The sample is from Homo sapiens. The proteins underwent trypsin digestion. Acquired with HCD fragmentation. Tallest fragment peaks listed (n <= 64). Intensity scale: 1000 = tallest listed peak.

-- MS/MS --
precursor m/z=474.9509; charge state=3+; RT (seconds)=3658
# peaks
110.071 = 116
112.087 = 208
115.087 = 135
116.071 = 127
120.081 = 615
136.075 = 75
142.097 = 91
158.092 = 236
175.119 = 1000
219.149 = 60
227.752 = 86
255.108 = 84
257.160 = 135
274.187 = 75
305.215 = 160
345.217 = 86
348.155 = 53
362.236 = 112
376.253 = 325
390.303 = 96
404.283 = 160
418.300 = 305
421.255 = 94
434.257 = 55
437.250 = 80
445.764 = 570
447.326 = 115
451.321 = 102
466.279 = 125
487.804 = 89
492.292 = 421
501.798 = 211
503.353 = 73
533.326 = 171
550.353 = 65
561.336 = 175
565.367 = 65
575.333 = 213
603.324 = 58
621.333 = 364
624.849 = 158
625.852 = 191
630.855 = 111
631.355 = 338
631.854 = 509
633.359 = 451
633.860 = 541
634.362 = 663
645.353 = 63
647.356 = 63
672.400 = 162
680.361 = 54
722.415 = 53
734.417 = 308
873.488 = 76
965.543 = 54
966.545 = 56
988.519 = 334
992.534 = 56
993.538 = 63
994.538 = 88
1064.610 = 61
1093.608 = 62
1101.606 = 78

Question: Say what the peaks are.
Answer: y1+ +R at 175.119 | y2+ +V at 274.187 | y3+ +F at 421.255 | y4+ +A at 492.292 | y5+ +E at 621.333 | y6+ +L at 734.417 | y7++ +R at 445.764 | b1+ +[TMTpro]-I at 418.300 | b2+ +D at 533.326 | b3++ +R at 345.217 | b5++ +LE at 466.279 | b6++ +A at 501.798 | b7++ +F at 575.333 | y1-NH3+ at 158.092 | y2-NH3+ at 257.160 | y5-H2O+ at 603.324 | y7-NH3+ at 873.488 | y7-NH3++ at 437.250 | y8-NH3+ at 988.519 | b3-NH3+ at 672.400 | a1+ at 390.303 | EAF internal at 348.155 | imm R-NH3 at 112.087 | imm F at 120.081 | cleaved tag at 305.215

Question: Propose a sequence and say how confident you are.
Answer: [TMTpro]-IDRLEAFVR, 0.99

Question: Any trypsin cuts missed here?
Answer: 1 skipped, after R3.

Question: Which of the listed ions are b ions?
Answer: b1, b2, b3, b5, b6 and b7.

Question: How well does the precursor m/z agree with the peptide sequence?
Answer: Taking 474.9511 as the calculated m/z, the error equals -0.5 ppm.